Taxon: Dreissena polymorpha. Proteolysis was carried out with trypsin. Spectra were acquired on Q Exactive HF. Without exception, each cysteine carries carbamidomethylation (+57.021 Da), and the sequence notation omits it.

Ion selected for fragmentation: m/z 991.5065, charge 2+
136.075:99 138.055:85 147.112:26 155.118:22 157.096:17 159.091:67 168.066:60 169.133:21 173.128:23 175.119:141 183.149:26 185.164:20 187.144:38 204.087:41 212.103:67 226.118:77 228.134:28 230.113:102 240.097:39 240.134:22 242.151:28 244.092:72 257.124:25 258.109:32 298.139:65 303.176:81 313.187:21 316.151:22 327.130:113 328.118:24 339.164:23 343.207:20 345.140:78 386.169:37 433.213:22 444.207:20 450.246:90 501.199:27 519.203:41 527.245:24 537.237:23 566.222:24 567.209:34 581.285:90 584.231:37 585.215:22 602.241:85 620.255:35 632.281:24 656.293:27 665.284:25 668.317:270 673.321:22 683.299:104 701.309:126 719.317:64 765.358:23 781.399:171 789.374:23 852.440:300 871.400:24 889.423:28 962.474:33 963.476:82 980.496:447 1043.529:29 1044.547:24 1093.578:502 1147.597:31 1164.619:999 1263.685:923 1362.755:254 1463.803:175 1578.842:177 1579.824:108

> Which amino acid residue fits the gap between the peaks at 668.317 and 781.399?
The gap amounts to 113.082; the matching residue is leucine or isoleucine (L/I) at residue mass 113.084.

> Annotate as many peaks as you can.
y1 175.119, int. TQ-H2O 212.103, int. TQ 230.113, int. LQ 242.151, int. QD 244.092, b3-H2O 258.109, int. DTV-H2O 298.139, y3 303.176, int. ALQ 313.187, int. DTV 316.151, int. TQD-H2O 327.130, int. TQD 345.140, b4-H2O 386.169, int. QDTV 444.207, y4 450.246, b5-H2O 501.199, b5 519.203, y5 581.285, b6-H2O 602.241, b6 620.255, y6 668.317, b7-H2O 701.309, b7 719.317, y7 781.399, y8 852.440, b9 889.423, y9-NH3 963.476, y9 980.496, y10 1093.578, y11-NH3 1147.597, y11 1164.619, y12 1263.685, y13 1362.755, y14 1463.803, y15 1578.842

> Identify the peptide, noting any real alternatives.
SSTQDTVVALQALSMFGAR
Certainty: 99%

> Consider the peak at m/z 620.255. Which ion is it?
For m/z 620.255, the assignment is b6: the first 6 residues (SSTQDT), charge 1+.